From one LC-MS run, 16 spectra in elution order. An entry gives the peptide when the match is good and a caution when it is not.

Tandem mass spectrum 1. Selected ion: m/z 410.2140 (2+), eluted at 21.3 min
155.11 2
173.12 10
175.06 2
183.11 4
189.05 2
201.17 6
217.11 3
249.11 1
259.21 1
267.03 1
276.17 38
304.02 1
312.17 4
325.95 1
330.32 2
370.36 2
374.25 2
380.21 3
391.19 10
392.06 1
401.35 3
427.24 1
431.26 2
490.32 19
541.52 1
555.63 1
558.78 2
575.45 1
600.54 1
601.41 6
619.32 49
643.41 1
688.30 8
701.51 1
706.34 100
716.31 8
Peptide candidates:
* LSEVDTR (95%)
Precursor error: +0.1 ppm | Explained intensity: 87%
Interpreted peaks: 173.12 a2 | 175.06 y1 | 183.11 b2-H2O | 201.17 b2 | 276.17 y2 | 312.17 b3-H2O | 330.32 b3 | 391.19 y3 | 392.06 y3 iso1 | 490.32 y4 | 601.41 y5-H2O | 619.32 y5 | 688.30 y6-H2O | 706.34 y6

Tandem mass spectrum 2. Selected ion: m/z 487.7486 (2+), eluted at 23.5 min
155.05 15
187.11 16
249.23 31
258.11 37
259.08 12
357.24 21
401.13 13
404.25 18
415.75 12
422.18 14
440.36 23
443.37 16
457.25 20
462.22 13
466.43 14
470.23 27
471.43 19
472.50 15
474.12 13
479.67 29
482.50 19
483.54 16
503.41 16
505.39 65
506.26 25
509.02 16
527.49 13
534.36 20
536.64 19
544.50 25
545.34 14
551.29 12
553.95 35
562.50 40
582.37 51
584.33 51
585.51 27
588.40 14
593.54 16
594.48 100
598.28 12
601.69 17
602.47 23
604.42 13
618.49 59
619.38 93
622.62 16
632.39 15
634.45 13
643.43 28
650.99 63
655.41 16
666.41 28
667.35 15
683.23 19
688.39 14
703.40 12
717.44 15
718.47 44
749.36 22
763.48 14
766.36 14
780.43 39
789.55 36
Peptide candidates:
* DAAVITGGDR (70%)
Interpreted peaks: 187.11 b2 | 258.11 b3 | 357.24 b4 | 404.25 y4 | 470.23 b5 | 505.39 y5 | 506.26 y5 iso1 | 618.49 y6 | 717.44 y7

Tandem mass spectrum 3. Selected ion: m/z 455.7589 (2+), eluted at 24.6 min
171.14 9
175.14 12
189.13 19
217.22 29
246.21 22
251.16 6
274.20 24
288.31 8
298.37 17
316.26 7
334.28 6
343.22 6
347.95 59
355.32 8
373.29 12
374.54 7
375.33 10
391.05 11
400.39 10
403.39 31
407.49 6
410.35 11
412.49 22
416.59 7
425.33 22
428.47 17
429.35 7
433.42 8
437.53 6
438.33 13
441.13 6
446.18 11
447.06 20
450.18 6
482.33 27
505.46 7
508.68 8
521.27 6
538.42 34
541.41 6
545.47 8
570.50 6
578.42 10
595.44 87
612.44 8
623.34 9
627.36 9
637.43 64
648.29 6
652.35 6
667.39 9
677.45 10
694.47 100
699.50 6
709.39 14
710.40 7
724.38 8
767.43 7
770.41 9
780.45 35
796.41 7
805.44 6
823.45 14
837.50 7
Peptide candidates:
* SDILGHLR (80%)
Interpreted peaks: 175.14 y1 or a2 | 288.31 y2 | 298.37 y5(2+) | 316.26 b3 | 403.39 y7-H2O(2+) | 412.49 y7(2+) | 425.33 y3 | 447.06 prec-H2O(2+) | 482.33 y4 | 578.42 y5-NH3 | 595.44 y5 | 623.34 b6 | 805.44 y7-H2O | 823.45 y7

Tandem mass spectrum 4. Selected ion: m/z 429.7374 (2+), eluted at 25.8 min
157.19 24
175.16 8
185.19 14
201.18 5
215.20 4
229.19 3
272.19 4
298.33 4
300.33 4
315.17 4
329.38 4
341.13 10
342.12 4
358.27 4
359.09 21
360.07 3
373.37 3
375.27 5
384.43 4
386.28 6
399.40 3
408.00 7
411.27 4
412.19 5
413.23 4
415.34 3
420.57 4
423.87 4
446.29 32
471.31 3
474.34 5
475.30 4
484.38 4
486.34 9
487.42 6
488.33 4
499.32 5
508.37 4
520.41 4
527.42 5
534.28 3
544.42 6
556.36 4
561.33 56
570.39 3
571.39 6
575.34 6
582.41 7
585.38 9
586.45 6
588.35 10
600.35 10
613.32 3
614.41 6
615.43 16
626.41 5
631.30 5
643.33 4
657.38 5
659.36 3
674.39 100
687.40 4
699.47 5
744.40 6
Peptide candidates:
* AIIDAAER (80%)
Interpreted peaks: 157.19 a2 or y1-H2O | 175.16 y1 | 185.19 b2 | 298.33 b3 | 375.27 y3 | 446.29 y4 | 484.38 b5 | 561.33 y5 | 657.38 y6-NH3 | 674.39 y6

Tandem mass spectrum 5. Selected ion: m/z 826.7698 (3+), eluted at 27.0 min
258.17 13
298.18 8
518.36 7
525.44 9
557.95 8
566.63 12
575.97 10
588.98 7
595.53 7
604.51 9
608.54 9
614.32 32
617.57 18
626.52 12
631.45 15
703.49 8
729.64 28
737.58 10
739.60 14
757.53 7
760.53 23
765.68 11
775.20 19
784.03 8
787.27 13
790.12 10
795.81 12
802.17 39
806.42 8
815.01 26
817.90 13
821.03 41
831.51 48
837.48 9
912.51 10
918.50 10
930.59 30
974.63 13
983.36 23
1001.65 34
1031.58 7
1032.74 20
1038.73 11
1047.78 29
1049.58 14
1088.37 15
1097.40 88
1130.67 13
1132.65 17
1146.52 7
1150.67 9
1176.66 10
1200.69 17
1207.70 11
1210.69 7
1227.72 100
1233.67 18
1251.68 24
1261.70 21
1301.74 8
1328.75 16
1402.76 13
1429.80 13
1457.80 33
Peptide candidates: unassigned

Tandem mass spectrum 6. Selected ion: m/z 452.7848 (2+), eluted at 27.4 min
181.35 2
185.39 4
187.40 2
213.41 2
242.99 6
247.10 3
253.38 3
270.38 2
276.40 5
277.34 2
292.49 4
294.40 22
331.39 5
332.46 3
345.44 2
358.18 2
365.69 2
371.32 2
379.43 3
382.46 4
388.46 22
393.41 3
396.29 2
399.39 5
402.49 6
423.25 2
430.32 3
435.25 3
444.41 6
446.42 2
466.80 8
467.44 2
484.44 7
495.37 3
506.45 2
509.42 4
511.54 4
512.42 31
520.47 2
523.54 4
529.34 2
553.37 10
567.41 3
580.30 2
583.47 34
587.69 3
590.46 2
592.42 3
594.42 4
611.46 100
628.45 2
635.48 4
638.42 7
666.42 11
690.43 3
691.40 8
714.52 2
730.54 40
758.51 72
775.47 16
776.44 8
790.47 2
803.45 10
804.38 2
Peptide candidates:
* LREIVFK (95%)
Precursor error: +0.9 ppm | Explained intensity: 60%
Interpreted peaks: 270.38 b2 | 294.40 y2 | 371.32 a3 | 393.41 y3 | 399.39 b3 | 484.44 a4 | 495.37 b4-NH3 | 512.42 b4 | 583.47 a5 | 594.42 b5-NH3 | 611.46 b5 | 635.48 y5 | 730.54 a6 | 758.51 b6

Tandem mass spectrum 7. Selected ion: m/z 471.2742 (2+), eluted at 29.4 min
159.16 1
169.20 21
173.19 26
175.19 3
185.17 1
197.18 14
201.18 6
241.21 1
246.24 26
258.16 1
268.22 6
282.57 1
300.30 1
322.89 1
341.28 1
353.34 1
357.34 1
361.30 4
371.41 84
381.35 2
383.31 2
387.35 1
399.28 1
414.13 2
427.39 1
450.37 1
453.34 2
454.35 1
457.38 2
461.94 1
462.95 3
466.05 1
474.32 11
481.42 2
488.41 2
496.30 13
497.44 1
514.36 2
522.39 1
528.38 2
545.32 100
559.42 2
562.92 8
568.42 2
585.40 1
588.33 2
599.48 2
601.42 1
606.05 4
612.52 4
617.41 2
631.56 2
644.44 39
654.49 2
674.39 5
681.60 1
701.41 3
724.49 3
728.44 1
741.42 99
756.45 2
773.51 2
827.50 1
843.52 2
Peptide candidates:
* SIPVALDAR (99%)
Precursor error: -0.4 ppm | Explained intensity: 73%
Interpreted peaks: 173.19 a2 | 175.19 y1 | 201.18 b2 | 246.24 y2 | 361.30 y3 | 371.41 y7(2+) | 474.32 y4 | 545.32 y5 | 644.44 y6 | 724.49 y7-NH3 | 741.42 y7

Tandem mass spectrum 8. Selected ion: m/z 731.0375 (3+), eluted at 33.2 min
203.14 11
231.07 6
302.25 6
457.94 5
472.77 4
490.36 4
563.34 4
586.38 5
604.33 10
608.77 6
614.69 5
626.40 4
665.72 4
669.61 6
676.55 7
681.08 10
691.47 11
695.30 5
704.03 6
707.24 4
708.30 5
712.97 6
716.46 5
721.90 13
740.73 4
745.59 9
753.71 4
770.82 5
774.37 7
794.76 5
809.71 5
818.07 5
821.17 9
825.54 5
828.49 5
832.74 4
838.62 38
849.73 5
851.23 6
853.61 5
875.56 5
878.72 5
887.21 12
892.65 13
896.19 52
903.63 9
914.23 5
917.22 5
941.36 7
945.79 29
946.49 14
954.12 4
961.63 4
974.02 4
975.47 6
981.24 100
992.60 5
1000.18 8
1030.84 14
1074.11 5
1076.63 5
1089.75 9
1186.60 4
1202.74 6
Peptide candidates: unidentified

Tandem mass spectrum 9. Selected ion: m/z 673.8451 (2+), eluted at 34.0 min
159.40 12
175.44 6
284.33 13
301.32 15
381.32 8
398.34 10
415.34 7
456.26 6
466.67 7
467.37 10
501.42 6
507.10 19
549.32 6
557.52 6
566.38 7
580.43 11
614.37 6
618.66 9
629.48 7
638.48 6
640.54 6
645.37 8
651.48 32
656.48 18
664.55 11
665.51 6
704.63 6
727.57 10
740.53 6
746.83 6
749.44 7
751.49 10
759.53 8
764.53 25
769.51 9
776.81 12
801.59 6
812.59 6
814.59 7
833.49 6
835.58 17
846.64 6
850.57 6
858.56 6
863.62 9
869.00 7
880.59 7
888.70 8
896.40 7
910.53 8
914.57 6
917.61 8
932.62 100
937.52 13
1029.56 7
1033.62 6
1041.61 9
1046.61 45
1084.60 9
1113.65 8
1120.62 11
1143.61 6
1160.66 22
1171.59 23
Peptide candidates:
* WNNPAIALYER (99%)
Precursor error: -1.7 ppm | Explained intensity: 49%
Interpreted peaks: 284.33 b2-NH3 | 301.32 b2 | 398.34 b3-NH3 | 415.34 b3 | 467.37 y3 | 566.38 b5-NH3 | 580.43 y4 | 651.48 y5 | 749.44 b7-H2O | 764.53 y6 | 835.58 y7 | 863.62 b8-NH3 | 880.59 b8 | 914.57 y8-H2O | 932.62 y8 | 1029.56 y9-NH3 | 1046.61 y9 | 1143.61 y10-NH3 | 1160.66 y10

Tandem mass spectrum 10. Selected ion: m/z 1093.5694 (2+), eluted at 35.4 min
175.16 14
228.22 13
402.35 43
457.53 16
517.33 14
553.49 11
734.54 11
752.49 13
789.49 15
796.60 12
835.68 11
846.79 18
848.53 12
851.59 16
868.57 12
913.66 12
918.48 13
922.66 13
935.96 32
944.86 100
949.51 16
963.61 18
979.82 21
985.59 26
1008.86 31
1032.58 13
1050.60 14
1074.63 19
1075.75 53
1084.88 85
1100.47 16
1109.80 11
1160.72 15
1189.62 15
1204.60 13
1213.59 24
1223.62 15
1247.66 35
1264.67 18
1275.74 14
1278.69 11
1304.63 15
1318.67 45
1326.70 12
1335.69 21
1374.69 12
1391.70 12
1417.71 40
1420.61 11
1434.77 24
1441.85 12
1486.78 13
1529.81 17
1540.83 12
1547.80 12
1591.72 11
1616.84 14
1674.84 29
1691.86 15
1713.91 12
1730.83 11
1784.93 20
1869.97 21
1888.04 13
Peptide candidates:
* GLGAPVGSIVAGDEAFVEDARR (90%)
Precursor error: +5.3 ppm | Explained intensity: 61%
Interpreted peaks: 175.16 y1 | 228.22 b3 | 402.35 y3 | 517.33 y4 | 734.54 b9-H2O | 752.49 b9 | 846.79 y16(2+) | 851.59 b10 | 922.66 b11 | 944.86 y18(2+) | 963.61 y8 | 1008.86 y20(2+) | 1074.63 y9-H2O | 1084.88 prec-H2O(2+) | 1189.62 y10-H2O | 1223.62 b14 | 1247.66 y11-NH3 | 1264.67 y11 | 1318.67 y12-NH3 | 1335.69 y12 | 1417.71 y13-NH3 | 1434.77 y13 | 1441.85 b16 | 1529.81 y14-H2O | 1540.83 b17 | 1547.80 y14 | 1616.84 y15-H2O | 1674.84 y16-NH3 | 1691.86 y16 | 1784.93 b19 | 1869.97 y18-H2O | 1888.04 y18

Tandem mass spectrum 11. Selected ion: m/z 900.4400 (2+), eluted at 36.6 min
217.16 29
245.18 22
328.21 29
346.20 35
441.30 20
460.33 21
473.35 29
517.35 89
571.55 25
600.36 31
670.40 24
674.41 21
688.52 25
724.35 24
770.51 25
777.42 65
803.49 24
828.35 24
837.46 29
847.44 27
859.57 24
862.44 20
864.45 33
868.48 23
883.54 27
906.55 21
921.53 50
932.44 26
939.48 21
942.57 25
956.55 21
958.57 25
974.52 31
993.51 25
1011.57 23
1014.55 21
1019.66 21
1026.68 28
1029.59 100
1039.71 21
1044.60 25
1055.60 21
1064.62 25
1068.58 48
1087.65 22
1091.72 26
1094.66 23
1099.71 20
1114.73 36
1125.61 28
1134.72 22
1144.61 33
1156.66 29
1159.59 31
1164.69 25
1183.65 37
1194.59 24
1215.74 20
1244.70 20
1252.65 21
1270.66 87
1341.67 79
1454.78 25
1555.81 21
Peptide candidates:
* MITLASDFGSPYPAAMK (99%)
Precursor error: +1.1 ppm | Explained intensity: 37%
Interpreted peaks: 217.16 a2 | 245.18 b2 | 328.21 b3-H2O | 346.20 b3 | 441.30 b4-H2O | 517.35 y5 | 777.42 y7 | 847.44 y8-NH3 | 864.45 y8 | 921.53 y9 | 1068.58 y10 | 1183.65 y11 | 1252.65 y12-H2O | 1270.66 y12 | 1341.67 y13 | 1454.78 y14 | 1555.81 y15

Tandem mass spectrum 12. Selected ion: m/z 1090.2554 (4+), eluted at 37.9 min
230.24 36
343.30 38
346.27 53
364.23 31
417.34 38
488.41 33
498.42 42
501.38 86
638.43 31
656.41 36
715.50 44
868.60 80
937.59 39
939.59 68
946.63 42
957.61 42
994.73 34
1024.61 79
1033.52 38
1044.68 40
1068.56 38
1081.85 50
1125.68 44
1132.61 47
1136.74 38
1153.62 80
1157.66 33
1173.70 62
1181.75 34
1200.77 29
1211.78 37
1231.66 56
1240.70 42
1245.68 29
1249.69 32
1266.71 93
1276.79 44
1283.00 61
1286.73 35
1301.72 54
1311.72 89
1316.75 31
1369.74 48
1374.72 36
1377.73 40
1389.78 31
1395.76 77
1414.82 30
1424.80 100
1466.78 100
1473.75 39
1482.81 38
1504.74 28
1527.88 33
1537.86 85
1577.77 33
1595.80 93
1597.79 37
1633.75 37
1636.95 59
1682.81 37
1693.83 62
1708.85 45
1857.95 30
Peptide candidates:
* FDTVVVERPEEYGGDLEYDSYDALEAELESGELHPADAK (90%)
Precursor error: +4.9 ppm | Explained intensity: 32%
Interpreted peaks: 364.23 b3 | 501.38 y5 | 638.43 y6 | 937.59 y9 | 946.63 b8 or y26(3+) | 1024.61 y10 | 1153.62 y11 | 1266.71 y12 | 1276.79 y23(2+) | 1301.72 b11 | 1395.76 y13 | 1466.78 y14 | 1504.74 b13-NH3 | 1595.80 y15 | 1693.83 b15 | 1708.85 y16

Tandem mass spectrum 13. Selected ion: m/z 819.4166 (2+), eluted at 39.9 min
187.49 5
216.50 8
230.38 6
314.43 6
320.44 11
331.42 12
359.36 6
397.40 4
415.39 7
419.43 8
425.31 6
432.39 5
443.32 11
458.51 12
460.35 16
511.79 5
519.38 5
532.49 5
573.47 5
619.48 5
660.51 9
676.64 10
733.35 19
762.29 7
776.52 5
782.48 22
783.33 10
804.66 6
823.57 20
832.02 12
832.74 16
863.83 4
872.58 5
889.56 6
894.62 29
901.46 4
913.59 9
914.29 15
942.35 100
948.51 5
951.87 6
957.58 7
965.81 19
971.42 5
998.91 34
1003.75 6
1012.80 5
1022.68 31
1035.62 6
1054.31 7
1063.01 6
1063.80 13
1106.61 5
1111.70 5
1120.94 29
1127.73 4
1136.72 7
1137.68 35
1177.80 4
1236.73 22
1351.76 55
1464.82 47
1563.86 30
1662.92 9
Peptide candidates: no confident match

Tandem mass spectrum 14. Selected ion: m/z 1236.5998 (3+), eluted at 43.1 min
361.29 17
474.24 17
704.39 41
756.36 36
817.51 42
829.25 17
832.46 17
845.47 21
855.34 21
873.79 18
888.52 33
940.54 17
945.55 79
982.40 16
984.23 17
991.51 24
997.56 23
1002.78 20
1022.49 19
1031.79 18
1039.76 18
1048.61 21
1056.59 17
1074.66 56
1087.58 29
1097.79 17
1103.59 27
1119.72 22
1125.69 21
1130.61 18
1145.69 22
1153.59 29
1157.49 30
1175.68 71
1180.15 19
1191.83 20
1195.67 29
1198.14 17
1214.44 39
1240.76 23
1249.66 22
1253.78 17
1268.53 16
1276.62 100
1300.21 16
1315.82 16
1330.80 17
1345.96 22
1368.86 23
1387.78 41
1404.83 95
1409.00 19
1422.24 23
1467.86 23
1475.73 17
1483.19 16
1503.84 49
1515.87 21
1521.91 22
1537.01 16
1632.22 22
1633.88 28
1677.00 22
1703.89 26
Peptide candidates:
* VSDDPEIVKFM(ox)LENLEEAEVQTTEGAIETLGER (99%)
Precursor error: +0.1 ppm | Explained intensity: 45%
Interpreted peaks: 361.29 y3 | 474.24 y4 | 704.39 y6 | 756.36 b7 | 817.51 y7 | 855.34 b8 | 888.52 y8 | 945.55 y9 | 1056.59 y10-H2O | 1074.66 y10 | 1130.61 b10 | 1175.68 y11 | 1249.66 a11 | 1276.62 y12 | 1404.83 y13 | 1467.86 y26-H2O(2+) | 1503.84 y14 | 1633.88 b14 | 1703.89 y16 or y30(2+)

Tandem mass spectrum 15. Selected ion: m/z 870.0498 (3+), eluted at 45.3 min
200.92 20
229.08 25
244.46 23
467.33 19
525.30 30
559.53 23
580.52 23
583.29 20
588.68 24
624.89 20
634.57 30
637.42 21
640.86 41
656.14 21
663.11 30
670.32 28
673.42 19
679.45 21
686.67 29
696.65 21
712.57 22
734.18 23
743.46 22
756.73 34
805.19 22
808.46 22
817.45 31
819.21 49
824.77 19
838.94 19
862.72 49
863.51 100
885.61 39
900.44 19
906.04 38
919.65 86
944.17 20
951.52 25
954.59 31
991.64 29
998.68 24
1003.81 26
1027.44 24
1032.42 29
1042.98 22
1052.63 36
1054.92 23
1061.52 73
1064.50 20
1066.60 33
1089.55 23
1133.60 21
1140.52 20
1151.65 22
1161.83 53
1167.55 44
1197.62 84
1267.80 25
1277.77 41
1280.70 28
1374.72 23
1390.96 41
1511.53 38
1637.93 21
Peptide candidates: unassigned

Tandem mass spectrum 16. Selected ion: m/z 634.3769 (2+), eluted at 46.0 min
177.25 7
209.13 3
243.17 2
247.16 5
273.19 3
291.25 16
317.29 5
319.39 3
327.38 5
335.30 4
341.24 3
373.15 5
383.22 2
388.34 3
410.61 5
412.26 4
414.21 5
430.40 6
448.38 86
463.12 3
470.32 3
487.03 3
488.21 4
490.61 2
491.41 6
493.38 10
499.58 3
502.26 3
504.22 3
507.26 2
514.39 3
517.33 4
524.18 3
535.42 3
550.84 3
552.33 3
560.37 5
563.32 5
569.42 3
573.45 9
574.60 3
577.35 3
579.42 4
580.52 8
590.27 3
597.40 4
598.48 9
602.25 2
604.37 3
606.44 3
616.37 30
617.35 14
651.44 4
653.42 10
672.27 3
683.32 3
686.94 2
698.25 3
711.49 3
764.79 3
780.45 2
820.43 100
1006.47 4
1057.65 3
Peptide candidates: unidentified

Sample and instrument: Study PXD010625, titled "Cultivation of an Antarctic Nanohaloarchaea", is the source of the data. Sample conditions: run type: fraction series; organism: Candidatus Nanohaloarchaeum antarcticus with Halorubrum lacusprofundi (enrichment co-culture); material: cells (whole cell protein extract); extract: SDS-PAGE gel slice, in-gel trypsin digest; fraction: gel slice below 52 kDa. The enzyme used for digestion was trypsin. MS instrument: Orbitrap Fusion Lumos. Fragment m/z values are accurate only to about 0.5.